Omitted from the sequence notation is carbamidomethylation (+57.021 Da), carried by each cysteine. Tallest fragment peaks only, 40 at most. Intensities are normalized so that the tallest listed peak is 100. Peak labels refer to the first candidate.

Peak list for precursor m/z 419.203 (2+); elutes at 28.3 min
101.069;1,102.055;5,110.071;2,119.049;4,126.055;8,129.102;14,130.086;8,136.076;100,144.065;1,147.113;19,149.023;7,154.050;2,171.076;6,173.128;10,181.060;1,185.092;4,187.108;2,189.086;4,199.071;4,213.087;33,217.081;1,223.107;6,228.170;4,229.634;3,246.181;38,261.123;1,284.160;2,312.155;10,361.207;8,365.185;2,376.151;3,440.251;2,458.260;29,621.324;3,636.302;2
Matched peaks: y1 +K at 147.113, y2 +V at 246.181, y3 +D at 361.207, y4 +P at 458.260, y4^2 at 229.634, y5 +Y at 621.324, b2 +ES at 217.081, y1-H2O at 129.102, y1-NH3 at 130.086, y2-H2O at 228.170, y4-H2O at 440.251, b2-H2O at 199.071, a1 at 102.055, a2 at 189.086, internal-PD-CO at 185.092, internal-PD at 213.087, internal-YP at 261.123, internal-PDV at 312.155, internal-YPD at 376.151, imm(Y) at 136.076
Peptide call: ESYPDVK (prob. 0.99)
Modified residues: none
Chemical formula: C37H56N8O14
Monoisotopic mass: 836.3916 Da
Protein: NIF system FeS cluster assembly NifU C-terminal domain-containing protein (HMPREF9195_00752, A0AA87TH12)
Protein positions: 64-70
Precursor neutral mass: 836.391 Da
Order not fixed by the main ion series: E1-S2

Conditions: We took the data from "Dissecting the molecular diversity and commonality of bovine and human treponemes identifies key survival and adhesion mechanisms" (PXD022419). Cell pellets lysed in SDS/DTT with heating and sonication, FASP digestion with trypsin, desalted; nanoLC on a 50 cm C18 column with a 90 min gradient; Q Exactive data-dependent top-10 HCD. Sample conditions: material: cell pellet. Proteolysis: trypsin. MS/MS acquired on Q Exactive.